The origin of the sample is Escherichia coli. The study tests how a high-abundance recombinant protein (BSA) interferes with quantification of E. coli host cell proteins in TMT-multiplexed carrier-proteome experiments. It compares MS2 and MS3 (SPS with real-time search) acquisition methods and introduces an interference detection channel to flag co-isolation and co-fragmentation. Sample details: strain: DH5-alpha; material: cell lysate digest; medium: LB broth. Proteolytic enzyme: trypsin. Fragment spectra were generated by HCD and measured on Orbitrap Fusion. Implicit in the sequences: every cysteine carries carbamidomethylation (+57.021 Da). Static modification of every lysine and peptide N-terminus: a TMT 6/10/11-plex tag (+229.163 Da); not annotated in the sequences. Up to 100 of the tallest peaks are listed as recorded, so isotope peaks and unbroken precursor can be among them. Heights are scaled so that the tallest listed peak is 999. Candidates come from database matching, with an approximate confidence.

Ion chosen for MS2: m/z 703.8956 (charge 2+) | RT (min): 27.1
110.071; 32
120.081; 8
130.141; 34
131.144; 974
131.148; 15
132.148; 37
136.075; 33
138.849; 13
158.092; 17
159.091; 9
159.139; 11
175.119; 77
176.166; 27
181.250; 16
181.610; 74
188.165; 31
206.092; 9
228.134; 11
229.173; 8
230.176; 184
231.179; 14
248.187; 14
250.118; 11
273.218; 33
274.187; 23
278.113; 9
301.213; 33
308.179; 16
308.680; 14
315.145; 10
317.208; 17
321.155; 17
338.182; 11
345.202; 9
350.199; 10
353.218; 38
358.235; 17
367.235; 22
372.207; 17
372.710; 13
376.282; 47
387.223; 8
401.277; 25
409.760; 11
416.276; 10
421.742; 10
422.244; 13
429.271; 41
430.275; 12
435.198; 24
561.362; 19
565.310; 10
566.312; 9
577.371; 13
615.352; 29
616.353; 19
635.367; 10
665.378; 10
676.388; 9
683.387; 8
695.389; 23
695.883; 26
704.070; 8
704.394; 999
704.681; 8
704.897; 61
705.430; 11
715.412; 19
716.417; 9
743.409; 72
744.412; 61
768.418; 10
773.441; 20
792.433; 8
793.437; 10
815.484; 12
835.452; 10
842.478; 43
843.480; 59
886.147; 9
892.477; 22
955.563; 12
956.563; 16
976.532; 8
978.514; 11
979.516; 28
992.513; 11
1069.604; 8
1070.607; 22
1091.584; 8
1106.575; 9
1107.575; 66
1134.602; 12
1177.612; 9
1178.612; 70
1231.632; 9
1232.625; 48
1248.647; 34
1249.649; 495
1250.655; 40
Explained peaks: 175.119 y1, 338.182 y2, 565.310 y4, 792.433 y6, 978.514 y7, 1106.575 y9, 301.213 b1, 358.235 b2, 429.271 b3, 615.352 b4, 743.409 b5, 842.478 b6, 955.563 b7, 1069.604 b8, 158.092 y1-NH3, 321.155 y2-NH3, 435.198 y3-NH3, 273.218 a1, 401.277 a3, 715.412 a5, 695.389 prec-NH3++, 315.145 internal GAW, 136.075 Y immonium, 159.091 W immonium, 130.141 tag reporter, 131.144 tag reporter, 131.148 tag reporter, 132.148 tag reporter isotope, 430.275 b3 isotope, 616.353 b4 isotope, 716.417 a5 isotope, 744.412 b5 isotope
Interpretation: AGAWQVINYR
Est. probability: 0.99
Modified residues: only the fixed ones | Molecular formula: C62[13C]4H100N17[15N]O16 | Precursor mass error: +6.9 ppm | Matched intensity: 37% | Bonds covered: 9 of 9 | Taxon: Escherichia coli | Measured neutral mass: 1405.777 Da | Residues whose order the peaks leave open: none